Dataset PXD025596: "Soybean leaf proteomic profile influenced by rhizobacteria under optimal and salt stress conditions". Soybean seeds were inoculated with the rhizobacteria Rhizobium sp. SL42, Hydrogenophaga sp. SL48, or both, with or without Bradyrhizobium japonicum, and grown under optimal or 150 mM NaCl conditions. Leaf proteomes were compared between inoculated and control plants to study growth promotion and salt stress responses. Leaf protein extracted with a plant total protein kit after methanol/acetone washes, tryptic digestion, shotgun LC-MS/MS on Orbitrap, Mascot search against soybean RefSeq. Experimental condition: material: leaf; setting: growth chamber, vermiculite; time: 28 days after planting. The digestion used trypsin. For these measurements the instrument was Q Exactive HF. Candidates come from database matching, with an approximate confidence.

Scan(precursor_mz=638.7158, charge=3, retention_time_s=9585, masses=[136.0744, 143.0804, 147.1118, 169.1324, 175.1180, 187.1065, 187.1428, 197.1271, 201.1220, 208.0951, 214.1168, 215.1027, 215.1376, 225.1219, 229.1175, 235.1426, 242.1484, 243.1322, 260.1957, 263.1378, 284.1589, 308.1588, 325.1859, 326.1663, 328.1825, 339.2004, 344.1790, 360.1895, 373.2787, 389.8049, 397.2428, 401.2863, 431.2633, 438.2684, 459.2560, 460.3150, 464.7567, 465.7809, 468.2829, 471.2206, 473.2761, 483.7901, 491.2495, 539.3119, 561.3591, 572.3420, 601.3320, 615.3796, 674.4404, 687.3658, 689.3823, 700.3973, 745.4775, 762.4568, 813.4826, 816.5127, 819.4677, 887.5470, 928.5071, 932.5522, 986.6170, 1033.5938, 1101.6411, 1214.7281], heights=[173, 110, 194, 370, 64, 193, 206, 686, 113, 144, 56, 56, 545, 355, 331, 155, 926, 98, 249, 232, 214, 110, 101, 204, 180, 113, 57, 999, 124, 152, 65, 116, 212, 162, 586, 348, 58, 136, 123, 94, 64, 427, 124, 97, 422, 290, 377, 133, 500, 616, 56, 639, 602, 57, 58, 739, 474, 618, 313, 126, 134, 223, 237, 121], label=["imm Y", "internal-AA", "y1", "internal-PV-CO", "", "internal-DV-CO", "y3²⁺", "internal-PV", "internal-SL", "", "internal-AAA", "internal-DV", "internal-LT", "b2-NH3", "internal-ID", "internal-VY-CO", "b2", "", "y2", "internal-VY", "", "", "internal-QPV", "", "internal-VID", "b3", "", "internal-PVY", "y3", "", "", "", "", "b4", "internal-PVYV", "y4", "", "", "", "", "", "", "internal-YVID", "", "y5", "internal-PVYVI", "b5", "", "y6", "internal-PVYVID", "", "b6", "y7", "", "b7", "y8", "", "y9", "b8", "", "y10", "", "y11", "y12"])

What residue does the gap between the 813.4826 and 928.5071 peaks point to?
A residue mass of 115.0269, that of aspartate (D), matches the observed gap of 115.0245.

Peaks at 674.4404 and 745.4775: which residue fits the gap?
Gap of 71.0371 observed, consistent with residue mass 71.0371 for alanine (A).

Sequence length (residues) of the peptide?
The peptide has 18 residues.

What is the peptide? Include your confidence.
IQPVYVIDVAAALTSLLK (0.99)
Apparently also in the isolation window: EITLGFVDLLR (2+), giving y1 175.1180, b2 243.1322, b3 344.1790, y3 401.2863, y5 615.3796, y7 819.4677, y8 932.5522, y9 1033.5938